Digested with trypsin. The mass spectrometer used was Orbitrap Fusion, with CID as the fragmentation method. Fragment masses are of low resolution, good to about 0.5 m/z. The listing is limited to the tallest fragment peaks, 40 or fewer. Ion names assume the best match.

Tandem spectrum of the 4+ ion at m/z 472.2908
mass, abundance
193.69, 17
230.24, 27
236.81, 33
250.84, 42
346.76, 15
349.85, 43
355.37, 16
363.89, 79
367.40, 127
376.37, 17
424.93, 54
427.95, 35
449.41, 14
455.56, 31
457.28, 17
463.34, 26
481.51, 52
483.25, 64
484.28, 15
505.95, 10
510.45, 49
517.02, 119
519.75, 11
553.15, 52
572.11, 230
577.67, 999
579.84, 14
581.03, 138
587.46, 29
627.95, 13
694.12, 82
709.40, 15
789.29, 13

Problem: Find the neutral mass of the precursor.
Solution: Mass (neutral) 1885.134 Da, computed as (m/z − 1.00728) × 4.

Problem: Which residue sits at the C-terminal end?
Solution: K = lysine.

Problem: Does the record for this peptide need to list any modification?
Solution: Yes. The peptide carries the following: a TMT 6/10/11-plex tag on the N-terminus, a TMT 6/10/11-plex tag on K9 and a TMT 6/10/11-plex tag on K10.

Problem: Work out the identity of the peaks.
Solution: 367.40 (y2^2 +K[+229.1629]K[+229.1629]), 481.51 (y4^2 +ID), 517.02 (y5^2 +A), 581.03 (y6^2 +Q), 694.12 (y8^2 +PE), 250.84 (b2^2 +[+229.1629]-RN), 363.89 (b4^2 +PE), 427.95 (b5^2 +Q), 577.67 (b8^2 +AID), 572.11 (y6-H2O^2), 483.25 (b2-NH3), 484.28 (b2-NH3 M+1)

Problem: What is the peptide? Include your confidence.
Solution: [+229.1629]-RNPEQAIDK[+229.1629]K[+229.1629], probability 99%

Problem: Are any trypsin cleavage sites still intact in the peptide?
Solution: Yes, 2; the enzyme did not cut after R1 and K9.